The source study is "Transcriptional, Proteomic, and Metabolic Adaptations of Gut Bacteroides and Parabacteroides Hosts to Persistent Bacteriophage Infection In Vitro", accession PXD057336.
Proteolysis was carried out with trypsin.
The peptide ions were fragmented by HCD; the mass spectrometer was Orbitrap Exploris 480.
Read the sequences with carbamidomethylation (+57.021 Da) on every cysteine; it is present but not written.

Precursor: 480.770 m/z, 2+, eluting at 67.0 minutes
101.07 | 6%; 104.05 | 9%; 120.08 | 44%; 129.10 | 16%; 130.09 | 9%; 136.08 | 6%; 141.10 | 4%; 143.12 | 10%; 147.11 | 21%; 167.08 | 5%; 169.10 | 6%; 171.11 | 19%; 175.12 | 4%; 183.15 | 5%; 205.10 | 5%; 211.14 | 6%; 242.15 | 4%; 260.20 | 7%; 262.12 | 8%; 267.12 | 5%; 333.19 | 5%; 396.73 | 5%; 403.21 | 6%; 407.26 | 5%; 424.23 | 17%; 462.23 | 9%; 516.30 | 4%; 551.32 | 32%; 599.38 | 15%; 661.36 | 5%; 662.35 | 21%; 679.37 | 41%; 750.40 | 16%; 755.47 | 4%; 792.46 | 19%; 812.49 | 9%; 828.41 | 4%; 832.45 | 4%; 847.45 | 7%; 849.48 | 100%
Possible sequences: {"LPAYLPMR": "99%"}
Modified residues: none; Monoisotopic mass: 959.5263 Da; Intensity explained: 14%; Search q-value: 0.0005; Observed mass: 959.525 Da
Fragment ions: 104.05 = imm. M, 136.08 = imm. Y, 175.12 = y1, 183.15 = a2, 211.14 = b2, 403.21 = y3, 424.23 = y7(2+), 750.40 = y6, 847.45 = y7
Likely co-fragmented peptide: FGGVPLIEK (2+), giving 147.11 = y1, 205.10 = b2, 262.12 = b3, 599.38 = y5, 755.47 = y7, 812.49 = y8